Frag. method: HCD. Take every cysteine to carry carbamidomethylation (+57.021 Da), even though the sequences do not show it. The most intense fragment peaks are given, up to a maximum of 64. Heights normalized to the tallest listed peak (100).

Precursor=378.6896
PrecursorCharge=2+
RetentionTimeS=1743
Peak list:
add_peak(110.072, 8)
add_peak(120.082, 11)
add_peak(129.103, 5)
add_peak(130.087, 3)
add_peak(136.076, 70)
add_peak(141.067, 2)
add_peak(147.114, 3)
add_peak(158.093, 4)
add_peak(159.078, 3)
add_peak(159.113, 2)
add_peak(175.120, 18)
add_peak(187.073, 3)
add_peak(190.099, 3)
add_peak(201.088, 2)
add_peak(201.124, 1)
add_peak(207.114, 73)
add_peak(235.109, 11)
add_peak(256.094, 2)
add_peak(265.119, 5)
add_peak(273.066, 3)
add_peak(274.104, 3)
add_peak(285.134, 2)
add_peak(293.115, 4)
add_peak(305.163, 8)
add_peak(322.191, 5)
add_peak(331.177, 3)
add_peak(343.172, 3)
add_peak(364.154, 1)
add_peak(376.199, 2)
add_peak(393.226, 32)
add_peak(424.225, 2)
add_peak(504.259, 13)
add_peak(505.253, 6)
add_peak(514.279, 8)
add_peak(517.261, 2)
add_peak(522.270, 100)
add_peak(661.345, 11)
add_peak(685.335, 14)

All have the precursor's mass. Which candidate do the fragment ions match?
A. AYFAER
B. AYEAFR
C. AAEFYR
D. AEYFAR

The answer is B. Matched b and y ions by option: 5 for A, 8 for B, 3 for C and 6 for D.

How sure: near certain, 99%
Peak identities: 175.12 y_1, 322.19 y_2, 393.23 y_3, 522.27 y_4, 685.34 y_5, 343.17 y_5++, 235.11 b_2, 364.15 b_3, 158.09 y_1-NH3, 305.16 y_2-NH3, 376.20 y_3-NH3, 504.26 y_4-H2O, 207.11 a_2, 201.09 int EA, 265.12 int YE-CO, 293.12 int YE, 120.08 immonium F, 136.08 immonium Y